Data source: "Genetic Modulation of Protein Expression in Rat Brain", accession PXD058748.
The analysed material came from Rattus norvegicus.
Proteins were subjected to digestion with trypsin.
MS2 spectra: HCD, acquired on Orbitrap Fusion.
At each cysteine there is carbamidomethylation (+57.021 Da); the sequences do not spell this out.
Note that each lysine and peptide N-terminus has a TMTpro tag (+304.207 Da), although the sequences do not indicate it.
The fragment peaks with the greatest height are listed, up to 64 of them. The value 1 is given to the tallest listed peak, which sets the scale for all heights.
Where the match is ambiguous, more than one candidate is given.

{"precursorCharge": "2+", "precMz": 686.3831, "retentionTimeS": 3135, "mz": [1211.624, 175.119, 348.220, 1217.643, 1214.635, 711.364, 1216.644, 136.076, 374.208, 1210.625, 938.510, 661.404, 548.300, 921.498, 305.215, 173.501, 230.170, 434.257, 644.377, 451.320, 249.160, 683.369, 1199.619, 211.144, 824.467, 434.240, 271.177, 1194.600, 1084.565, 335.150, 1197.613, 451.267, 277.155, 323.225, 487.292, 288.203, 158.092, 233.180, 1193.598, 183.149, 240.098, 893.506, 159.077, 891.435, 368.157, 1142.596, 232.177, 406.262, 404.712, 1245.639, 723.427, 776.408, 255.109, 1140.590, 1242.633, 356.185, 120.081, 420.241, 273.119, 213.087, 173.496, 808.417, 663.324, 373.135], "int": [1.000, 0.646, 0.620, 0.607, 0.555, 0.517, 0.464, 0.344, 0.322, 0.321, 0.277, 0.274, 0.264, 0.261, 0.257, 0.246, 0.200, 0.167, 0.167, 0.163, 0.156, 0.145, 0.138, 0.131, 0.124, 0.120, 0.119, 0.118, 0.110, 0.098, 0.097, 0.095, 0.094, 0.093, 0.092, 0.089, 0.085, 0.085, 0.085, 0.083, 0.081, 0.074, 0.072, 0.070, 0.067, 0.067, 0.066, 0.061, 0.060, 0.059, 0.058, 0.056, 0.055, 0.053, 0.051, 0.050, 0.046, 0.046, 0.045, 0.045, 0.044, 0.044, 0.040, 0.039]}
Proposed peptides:
  ENYPLYIR (0.99)
Chemical formula: C58[13C]7H99N13[15N]2O17 | Calculated mass: 1370.7519 Da | Error: -0.2 ppm | Explained intensity: 42% | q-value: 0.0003 | Neutral mass: 1370.752 Da | Residues whose order the peaks leave open: none
Interpreted peaks:
imm Y: 136.08
y1-NH3: 158.09
y1: 175.12
y2-NH3: 271.18
y2: 288.20
intact tag: 305.22
int. YPL: 374.21
a1: 406.26
y3-NH3: 434.24
b1: 434.26
y3: 451.27
int. PLYI: 487.29
b2: 548.30
y5-NH3: 644.38
y5: 661.40
a3: 683.37
b3: 711.36
b4: 808.42
y6: 824.47
a5: 893.51
b5: 921.50
y7: 938.51
b6: 1084.57